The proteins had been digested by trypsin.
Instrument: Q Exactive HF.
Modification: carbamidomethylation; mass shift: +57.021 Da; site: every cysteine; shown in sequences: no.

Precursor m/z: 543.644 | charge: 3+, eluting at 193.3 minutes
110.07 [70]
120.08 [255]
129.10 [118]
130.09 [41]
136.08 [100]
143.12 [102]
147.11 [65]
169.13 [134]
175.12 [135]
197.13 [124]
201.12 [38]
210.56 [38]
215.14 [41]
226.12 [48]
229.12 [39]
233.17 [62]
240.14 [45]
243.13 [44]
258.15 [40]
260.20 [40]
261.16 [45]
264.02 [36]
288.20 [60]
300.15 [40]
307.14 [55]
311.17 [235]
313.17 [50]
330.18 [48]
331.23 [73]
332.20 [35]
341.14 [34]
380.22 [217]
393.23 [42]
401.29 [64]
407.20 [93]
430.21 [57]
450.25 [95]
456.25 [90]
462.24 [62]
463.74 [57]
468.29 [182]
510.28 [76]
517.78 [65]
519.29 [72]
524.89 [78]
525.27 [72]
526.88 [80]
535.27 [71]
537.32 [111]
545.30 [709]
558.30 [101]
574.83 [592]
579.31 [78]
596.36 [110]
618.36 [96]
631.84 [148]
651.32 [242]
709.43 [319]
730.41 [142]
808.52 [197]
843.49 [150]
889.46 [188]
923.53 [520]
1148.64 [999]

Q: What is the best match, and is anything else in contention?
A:
1) GLPVNPQDVLQHALK - secure

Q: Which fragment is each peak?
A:
ion	m/z
y1 +K	147.11
y2 +L	260.20
y3 +A	331.23
y4 +H	468.29
y5 +Q	596.36
y6 +L	709.43
y7 +V	808.52
y8 +D	923.53
y10 +PQ	1148.64
y10++	574.83
y11++ +N	631.84
y1-H2O	129.10
y1-NH3	130.09
y9-NH3++	517.78
a2	143.12
internal PV-CO	169.13
internal PV	197.13
internal PQ	226.12
internal PVN	311.17
internal PQD	341.14
internal LQHA	450.25
immonium H	110.07

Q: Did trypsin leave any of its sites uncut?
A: No missed cleavages.